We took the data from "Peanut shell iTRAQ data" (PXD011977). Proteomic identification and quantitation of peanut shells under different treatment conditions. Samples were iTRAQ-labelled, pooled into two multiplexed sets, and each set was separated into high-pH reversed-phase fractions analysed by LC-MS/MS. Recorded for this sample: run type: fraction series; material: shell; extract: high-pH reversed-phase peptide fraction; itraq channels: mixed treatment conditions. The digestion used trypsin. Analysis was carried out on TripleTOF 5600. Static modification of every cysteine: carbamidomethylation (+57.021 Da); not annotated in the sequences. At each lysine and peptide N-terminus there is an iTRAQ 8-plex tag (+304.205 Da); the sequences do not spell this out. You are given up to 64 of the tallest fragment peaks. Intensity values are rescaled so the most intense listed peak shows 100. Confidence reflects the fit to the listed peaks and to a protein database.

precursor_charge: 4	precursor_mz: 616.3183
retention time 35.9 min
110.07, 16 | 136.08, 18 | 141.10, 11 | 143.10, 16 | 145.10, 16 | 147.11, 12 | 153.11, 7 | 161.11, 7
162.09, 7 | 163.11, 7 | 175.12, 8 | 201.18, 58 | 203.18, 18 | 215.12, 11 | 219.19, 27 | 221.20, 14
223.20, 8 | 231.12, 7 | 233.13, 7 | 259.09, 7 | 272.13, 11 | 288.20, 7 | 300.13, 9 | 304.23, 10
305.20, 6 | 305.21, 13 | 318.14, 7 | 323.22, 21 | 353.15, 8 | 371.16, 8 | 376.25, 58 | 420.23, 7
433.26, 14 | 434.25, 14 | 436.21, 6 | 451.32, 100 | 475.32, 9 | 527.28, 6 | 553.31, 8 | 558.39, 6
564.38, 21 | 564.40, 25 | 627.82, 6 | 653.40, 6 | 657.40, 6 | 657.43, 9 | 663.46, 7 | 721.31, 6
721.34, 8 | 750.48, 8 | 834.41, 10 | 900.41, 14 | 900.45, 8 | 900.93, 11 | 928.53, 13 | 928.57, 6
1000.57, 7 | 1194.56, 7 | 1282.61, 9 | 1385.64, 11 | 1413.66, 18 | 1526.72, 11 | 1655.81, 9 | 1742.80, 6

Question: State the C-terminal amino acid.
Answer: Lysine, symbol K.

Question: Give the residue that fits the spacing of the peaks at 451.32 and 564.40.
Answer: Delta = 113.08; match: leucine or isoleucine (L/I) (residue mass 113.08).

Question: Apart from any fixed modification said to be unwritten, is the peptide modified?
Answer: Yes, it has deamidation on N3.

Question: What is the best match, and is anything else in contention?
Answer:
1. EGN(+0.98)DLYREMIESGVIK (prob. 95%)

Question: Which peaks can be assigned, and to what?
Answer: 451.32 [y1 +K], 564.40 [y2 +I], 663.46 [y3 +V], 434.25 [b1 +E], 721.34 [b4 +GN(+0.98)D], 834.41 [b5 +L], 1282.61 [b8 +YRE], 1413.66 [b9 +M], 1526.72 [b10 +I], 1655.81 [b11 +E], 1742.80 [b12 +S], 900.41 [b13(2+) +G], 136.08 [imm. Y], 305.21 [tag ion]